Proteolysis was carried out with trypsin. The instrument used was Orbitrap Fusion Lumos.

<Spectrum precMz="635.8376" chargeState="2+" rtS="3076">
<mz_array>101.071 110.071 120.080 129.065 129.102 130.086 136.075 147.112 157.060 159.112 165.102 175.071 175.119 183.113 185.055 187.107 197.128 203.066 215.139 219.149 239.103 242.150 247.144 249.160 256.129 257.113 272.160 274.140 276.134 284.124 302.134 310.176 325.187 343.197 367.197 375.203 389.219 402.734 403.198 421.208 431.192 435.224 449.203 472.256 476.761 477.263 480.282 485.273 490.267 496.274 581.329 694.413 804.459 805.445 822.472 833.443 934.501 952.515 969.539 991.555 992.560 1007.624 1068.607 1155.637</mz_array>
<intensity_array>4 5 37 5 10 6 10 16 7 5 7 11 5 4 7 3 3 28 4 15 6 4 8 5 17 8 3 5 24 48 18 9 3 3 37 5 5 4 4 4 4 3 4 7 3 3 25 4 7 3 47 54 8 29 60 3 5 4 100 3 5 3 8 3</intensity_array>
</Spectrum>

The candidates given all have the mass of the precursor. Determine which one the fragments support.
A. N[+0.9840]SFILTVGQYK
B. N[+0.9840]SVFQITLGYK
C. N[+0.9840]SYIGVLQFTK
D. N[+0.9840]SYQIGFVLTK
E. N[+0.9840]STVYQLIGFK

Option: B; peptide: N[+0.9840]SVFQITLGYK. How many b and y ions does each candidate match? 6 for A, 14 for B, 4 for C, 4 for D and 4 for E.

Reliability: secure
Interpreted peaks: 101.071 (Q immonium), 120.080 (F immonium), 129.102 (y1-H2O), 130.086 (y1-NH3), 136.075 (Y immonium), 147.112 (y1), 159.112 (int SV-CO), 175.071 (a2), 185.055 (b2-H2O), 187.107 (int SV), 197.128 (int IT-H2O), 203.066 (b2), 215.139 (int IT), 219.149 (int VF-CO), 242.150 (int QI), 247.144 (int VF), 272.160 (int TLG), 274.140 (a3), 276.134 (int FQ), 284.124 (b3-H2O), 302.134 (b3), 310.176 (y2), 325.187 (int QIT-H2O), 343.197 (int QIT), 367.197 (y3), 375.203 (int VFQ), 389.219 (int FQI), 402.734 (y7-H2O^2+), 421.208 (a4), 431.192 (b4-H2O), 435.224 (int TLGY), 449.203 (b4), 476.761 (y8-NH3^2+), 477.263 (y8-NH3^2+ isotope), 480.282 (y4), 485.273 (y8^2+), 490.267 (int FQIT), 581.329 (y5), 694.413 (y6), 804.459 (y7-H2O), 805.445 (y7-NH3), 822.472 (y7), 952.515 (y8-NH3), 969.539 (y8), 1068.607 (y9), 1155.637 (y10)